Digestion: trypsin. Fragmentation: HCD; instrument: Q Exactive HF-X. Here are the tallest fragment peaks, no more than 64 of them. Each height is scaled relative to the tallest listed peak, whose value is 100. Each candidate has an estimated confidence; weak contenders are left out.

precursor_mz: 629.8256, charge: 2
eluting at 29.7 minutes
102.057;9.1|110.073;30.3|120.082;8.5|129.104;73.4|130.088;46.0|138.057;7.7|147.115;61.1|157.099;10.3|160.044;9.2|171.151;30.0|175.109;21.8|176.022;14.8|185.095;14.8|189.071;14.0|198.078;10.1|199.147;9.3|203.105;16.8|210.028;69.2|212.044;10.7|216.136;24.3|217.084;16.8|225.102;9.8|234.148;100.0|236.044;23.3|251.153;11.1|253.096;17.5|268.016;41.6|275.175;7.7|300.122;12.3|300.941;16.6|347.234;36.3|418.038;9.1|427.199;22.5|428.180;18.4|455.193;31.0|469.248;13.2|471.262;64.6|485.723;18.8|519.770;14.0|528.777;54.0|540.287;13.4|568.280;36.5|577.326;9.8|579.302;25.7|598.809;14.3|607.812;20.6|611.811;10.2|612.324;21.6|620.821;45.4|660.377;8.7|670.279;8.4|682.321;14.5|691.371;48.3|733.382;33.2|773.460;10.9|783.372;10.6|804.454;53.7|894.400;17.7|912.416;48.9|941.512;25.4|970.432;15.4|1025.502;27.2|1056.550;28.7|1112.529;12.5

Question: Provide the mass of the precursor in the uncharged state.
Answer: 1257.637 Da, which is the difference m/z − 1.00728 multiplied by 2.

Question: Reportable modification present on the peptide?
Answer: Nope.

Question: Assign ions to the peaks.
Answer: 147.115: y1 +K | 234.148: y2 +S | 347.234: y3 +L | 577.326: y5 +TE | 691.371: y6 +N | 804.454: y7 +L | 941.512: y8 +H | 471.262: y8^2+ | 1056.550: y9 +D | 528.777: y9^2+ | 579.302: y10^2+ +T | 203.105: b2 +TT | 455.193: b4 +DH | 568.280: b5 +L | 682.321: b6 +N | 783.372: b7 +T | 912.416: b8 +E | 1025.502: b9 +L | 1112.529: b10 +S | 129.104: y1-H2O | 130.088: y1-NH3 | 216.136: y2-H2O | 519.770: y9-H2O^2+ | 185.095: b2-H2O | 300.122: b3-H2O | 894.400: b8-H2O | 175.109: a2 | 427.199: a4 | 540.287: a5 | 620.821: prec-H2O^2+ | 217.084: int. TD | 225.102: int. DH-CO | 251.153: int. HL | 253.096: int. DH | 102.057: imm E | 110.073: imm H

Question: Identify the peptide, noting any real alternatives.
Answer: TTDHLNTELSK (confidence 99%)

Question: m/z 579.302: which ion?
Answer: You are looking at y10^2+ at m/z 579.302, which corresponds to the last 10 residues (TDHLNTELSK), charge 2+.